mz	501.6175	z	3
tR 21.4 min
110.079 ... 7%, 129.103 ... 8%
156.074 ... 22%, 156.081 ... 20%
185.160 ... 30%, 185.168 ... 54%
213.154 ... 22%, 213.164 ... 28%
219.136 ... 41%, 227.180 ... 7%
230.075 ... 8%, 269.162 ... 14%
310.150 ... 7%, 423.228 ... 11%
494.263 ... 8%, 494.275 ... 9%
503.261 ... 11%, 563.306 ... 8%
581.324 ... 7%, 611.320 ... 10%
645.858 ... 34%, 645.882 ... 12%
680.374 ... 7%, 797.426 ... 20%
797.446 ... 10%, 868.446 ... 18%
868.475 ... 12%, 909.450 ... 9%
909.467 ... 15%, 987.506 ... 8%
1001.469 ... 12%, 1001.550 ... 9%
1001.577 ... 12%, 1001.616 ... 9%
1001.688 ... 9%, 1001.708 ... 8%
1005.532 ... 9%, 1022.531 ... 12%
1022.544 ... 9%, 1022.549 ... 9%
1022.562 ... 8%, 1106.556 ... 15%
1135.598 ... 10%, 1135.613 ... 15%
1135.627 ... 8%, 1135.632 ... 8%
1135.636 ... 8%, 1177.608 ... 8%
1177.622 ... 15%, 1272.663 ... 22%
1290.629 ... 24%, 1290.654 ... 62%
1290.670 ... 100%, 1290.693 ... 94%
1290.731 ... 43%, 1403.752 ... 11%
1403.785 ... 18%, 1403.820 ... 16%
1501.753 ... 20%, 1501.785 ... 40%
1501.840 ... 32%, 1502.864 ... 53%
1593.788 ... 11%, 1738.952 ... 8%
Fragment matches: 156.074 [y1] | 185.168 [a2] | 213.164 [b2] | 269.162 [y2] | 310.150 [internal ATH] | 494.263 [y9-H2O²⁺] | 503.261 [y9²⁺] | 611.320 [y5] | 645.858 [y12²⁺] | 797.426 [y7] | 868.446 [y8] | 987.506 [y9-H2O] | 1005.532 [y9] | 1106.556 [y10] | 1177.608 [y11] | 1272.663 [y12-H2O] | 1290.670 [y12] | 1403.752 [y13]
Proposed sequence: VILATHASVDNLLH [0.99]
Mods: none
Molecular formula: C67H111N19O20
Calculated mass: 1501.8253 Da
Intensity explained: 33%
Cleavages seen: 10 of 13
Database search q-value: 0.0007
Protein match: Beta-1,4-glucuronyltransferase 1 (B4GAT1, O43505)
Protein positions: 95-108
Order not shown by the fragments: S8-V9, D10-L12

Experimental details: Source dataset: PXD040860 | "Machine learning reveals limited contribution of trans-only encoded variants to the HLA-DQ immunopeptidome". Taxon: Homo sapiens. The sample: run type: fraction series; strain: IHW09063; material: HLA-homozygous B lymphoblastoid cells; medium: RPMI with 15% fetal bovine serum and sodium pyruvate; extract: HLA-DQ-bound peptides (SPVL3 antibody affinity eluate); fraction: RP-HPLC fraction 21. No protease digestion was performed before the peptides were measured. Mass spectrometer: TripleTOF 5600.